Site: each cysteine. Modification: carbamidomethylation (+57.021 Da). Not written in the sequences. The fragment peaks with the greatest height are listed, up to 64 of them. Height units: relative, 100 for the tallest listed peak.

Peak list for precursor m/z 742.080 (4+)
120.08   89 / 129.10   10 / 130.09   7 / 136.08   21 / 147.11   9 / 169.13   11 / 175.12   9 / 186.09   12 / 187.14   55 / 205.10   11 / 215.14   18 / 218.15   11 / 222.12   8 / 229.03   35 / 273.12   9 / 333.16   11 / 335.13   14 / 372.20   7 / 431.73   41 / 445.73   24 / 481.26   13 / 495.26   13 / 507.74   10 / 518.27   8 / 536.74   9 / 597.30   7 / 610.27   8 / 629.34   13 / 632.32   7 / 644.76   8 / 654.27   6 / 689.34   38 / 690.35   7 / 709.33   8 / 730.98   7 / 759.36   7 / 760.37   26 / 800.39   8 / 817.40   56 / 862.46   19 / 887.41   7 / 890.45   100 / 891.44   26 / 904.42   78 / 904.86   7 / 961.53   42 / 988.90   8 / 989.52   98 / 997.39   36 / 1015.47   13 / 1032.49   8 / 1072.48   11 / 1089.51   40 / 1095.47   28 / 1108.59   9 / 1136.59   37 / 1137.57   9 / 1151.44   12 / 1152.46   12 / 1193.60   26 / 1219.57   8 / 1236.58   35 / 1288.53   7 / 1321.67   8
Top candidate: TIYGNLNPVWEENFHFECHNSSDR (confidence 0.90)
Monoisotopic mass: 2964.2886 Da; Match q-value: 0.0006; Neutral mass: 2964.291 Da; Order not fixed by the main ion series: T1-I2, Y3-L6, P8-V9, W10-F14, F16-D23
Fragment assignments:
120.08	F immonium
136.08	Y immonium
175.12	y1
187.14	a2
215.14	b2
273.12	y2-NH3
335.13	int(YGN)
644.76	y10^2
759.36	b7-NH3
988.90	y15-NH3^2
997.39	y15^2
1095.47	y17^2
1151.44	y9
1152.46	y18^2
1288.53	y10

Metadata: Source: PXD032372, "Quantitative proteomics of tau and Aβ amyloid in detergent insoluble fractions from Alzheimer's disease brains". Sample species: Homo sapiens. The sample: material: frontal cortex; clinical group: Alzheimer's disease. Proteins were cut into peptides with trypsin. MS instrument: Orbitrap Eclipse | fragmentation: HCD.